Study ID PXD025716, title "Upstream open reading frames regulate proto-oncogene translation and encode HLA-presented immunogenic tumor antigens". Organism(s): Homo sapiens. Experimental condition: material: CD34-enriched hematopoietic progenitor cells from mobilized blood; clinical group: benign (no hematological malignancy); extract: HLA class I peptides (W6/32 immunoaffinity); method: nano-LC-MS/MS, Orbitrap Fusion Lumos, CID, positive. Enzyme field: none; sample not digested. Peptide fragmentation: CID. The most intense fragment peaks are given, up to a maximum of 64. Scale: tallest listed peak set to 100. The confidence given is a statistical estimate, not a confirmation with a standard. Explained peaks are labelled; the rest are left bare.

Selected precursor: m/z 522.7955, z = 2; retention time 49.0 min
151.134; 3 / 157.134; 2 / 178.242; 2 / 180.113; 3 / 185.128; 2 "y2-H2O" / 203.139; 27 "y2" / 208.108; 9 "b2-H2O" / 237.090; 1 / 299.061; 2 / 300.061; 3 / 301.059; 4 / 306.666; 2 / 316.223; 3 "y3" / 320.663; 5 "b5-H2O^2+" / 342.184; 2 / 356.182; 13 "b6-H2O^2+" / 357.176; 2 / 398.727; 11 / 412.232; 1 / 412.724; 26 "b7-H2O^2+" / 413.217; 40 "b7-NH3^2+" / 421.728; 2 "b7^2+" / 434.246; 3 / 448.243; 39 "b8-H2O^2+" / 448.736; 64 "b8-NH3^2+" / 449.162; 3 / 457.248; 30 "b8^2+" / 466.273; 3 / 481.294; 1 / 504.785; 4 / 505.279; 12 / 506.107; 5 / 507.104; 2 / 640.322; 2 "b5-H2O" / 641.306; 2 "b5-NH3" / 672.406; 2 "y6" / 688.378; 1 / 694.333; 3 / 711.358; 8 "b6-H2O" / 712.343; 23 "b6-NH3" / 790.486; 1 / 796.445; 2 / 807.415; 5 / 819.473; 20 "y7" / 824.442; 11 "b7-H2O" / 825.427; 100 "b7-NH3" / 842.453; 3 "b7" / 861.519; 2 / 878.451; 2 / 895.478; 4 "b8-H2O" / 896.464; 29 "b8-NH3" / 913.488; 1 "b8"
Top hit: QPFREAIAL
Match confidence: very strong
Also possible: -
Formula: C48H77N13O13; Precursor error: +0.1 ppm; Protein match: HUWE1-associated protein modifying stress responses 1 (HAPSTR1, Q14CZ0)